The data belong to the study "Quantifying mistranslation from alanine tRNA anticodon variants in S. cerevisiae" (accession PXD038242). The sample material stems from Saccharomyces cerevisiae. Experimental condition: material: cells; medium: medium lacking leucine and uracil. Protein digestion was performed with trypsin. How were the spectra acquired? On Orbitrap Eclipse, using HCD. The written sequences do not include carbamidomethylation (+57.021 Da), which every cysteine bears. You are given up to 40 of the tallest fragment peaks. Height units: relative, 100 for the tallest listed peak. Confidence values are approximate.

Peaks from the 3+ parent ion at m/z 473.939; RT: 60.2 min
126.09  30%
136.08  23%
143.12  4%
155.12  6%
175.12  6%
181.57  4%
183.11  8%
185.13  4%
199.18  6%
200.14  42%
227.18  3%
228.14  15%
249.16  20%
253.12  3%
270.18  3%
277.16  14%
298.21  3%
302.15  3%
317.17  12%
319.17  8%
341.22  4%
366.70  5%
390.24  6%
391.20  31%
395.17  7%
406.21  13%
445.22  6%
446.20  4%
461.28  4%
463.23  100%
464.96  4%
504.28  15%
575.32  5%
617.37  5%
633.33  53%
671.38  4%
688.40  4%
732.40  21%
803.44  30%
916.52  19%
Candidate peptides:
- NLYIIAVK[+42.0106]GSGSR | 0.99
Matched intensity: 94%
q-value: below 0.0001
Source protein: Large ribosomal subunit protein uL14A (RPL23A, P0CX41)
Observed mass: 1418.795 Da
Residues the ladder does not order: N1-L2, G11-S12
Assigned peaks: [(463.23, "y(5)"), (633.33, "y(6)"), (200.14, "a(2)"), (391.20, "b(3)"), (803.44, "y(8)"), (126.09, "immonium K(ac)-NH3"), (136.08, "immonium Y"), (732.40, "y(7)"), (249.16, "int(LY-CO)"), (916.52, "y(9)"), (228.14, "b(2)"), (504.28, "b(4)"), (277.16, "int(LY)"), (406.21, "y(4)"), (317.17, "y(6)^2"), (319.17, "y(3)"), (175.12, "y(1)"), (390.24, "int(LYI)"), (445.22, "y(5)-H2O"), (199.18, "int(II-CO)"), (617.37, "b(5)"), (366.70, "y(7)^2"), (461.28, "int(YIIA)"), (143.12, "immonium K(ac)"), (688.40, "b(6)"), (341.22, "int(AVK[+42.0106])"), (446.20, "y(5)-NH3"), (185.13, "int(IA)"), (671.38, "b(6)-NH3"), (298.21, "int(IIA)"), (227.18, "int(II)"), (302.15, "y(3)-NH3"), (270.18, "int(VK[+42.0106])")]